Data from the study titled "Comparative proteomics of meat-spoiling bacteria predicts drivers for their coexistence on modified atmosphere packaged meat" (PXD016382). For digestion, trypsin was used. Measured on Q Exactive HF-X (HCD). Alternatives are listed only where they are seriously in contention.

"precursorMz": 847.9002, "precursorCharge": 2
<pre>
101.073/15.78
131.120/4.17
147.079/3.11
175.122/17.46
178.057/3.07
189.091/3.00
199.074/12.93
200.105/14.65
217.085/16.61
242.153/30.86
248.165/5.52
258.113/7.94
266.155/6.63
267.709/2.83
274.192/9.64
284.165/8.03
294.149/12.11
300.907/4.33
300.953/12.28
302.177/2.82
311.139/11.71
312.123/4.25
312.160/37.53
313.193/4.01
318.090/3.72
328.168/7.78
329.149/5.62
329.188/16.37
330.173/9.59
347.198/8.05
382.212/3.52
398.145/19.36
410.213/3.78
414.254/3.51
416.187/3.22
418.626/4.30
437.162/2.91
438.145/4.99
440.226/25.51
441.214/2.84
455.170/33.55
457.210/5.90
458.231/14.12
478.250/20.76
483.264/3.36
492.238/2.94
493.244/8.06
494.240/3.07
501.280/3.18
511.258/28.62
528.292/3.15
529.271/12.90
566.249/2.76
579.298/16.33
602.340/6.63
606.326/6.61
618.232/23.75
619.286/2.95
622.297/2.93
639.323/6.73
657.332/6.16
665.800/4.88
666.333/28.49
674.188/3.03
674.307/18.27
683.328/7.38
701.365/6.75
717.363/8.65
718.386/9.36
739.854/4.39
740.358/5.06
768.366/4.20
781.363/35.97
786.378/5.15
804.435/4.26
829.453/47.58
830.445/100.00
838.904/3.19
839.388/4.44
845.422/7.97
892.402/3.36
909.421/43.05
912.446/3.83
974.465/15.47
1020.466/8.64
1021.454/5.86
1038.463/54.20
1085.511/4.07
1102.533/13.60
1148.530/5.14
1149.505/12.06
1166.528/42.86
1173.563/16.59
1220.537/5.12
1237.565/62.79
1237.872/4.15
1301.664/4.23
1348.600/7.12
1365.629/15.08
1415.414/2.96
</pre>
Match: ESIQAQEQDSTGM[Oxidation]VR
Confidence: high
Next best: none in contention
Mods: oxidation on M13; Molecular formula: C66H111N21O29S; Mass error: +16.6 ppm; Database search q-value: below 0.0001; Order not shown by the fragments: E1-S2, G12-M13
Fragment annotation: {"y11+": 1237.565, "y9+": 1038.463, "y8+": 909.421, "y10+": 1166.528, "b3-H2O+": 312.160, "y7+": 781.363, "internal-IQ": 242.153, "b5-H2O+": 511.258, "y6+": 666.333, "b4-H2O+": 440.226, "y4+": 478.250, "y12-H2O++": 674.307, "y1+": 175.122, "b2+": 217.085, "y11-CH4SO+": 1173.563, "internal-SIQ": 329.188, "y5+": 579.298, "imm Q": 101.073, "y9-CH4SO+": 974.465, "y12+": 1365.629, "internal-QA": 200.105, "b4+": 458.231, "y10-CH4SO+": 1102.533, "b2-H2O+": 199.074, "b5+": 529.271, "y10-NH3+": 1149.505, "internal-AQE-H2O": 311.139, "y2+": 274.192, "b3+": 330.173, "y7-CH4SO+": 717.363, "y9-H2O+": 1020.466, "y8-CH4SO+": 845.422, "internal-QE": 258.113, "internal-QAQ": 328.168, "y12-NH3+": 1348.600, "b6-H2O+": 639.323, "b6+": 657.332, "internal-QAQE": 457.210, "internal-AQE": 329.149, "b7+": 786.378, "y10-H2O+": 1148.530, "y11-NH3+": 1220.537, "y13++ isotope": 740.358, "p-NH3++": 839.388, "y13++": 739.854, "b7-H2O+": 768.366, "internal-IQA": 313.193, "y4-CH4SO+": 414.254, "y8-NH3+": 892.402, "p-H2O++": 838.904, "a2+": 189.091, "y11++": 619.286, "a3+": 302.177}